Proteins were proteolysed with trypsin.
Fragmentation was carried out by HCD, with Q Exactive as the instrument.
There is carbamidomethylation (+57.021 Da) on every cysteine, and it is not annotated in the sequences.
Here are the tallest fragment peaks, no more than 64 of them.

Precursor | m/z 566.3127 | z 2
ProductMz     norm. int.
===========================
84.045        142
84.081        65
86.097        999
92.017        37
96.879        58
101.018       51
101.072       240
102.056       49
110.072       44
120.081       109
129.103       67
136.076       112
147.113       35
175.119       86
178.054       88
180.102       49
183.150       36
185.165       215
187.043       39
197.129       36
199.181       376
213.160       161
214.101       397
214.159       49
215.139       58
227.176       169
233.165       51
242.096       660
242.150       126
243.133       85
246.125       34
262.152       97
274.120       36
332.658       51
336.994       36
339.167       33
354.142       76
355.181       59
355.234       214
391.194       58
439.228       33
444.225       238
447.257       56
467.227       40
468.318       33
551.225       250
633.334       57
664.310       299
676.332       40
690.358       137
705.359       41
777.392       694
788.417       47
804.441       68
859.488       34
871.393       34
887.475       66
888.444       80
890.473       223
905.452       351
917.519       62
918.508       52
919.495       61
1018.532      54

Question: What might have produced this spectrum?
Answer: LLQLICESR (confidence 99%)

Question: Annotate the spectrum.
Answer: 84.045 = immonium E-H2O, 86.097 = immonium L/I, 101.072 = immonium Q, 102.056 = immonium E, 175.119 = y1, 199.181 = a2, 227.176 = b2, 242.150 = LQ internal, 262.152 = y2, 274.120 = IC internal, 332.658 = y5++, 355.234 = b3, 391.194 = y3, 444.225 = y7-H2O++, 468.318 = b4, 551.225 = y4, 664.310 = y5, 777.392 = y6, 905.452 = y7, 1018.532 = y8

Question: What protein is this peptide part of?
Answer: ATP-dependent RNA helicase DBP6 (DBP6, P53734), residues 467 to 475.

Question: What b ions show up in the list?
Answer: b2, b3 and b4.

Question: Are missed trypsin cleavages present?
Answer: Zero missed sites.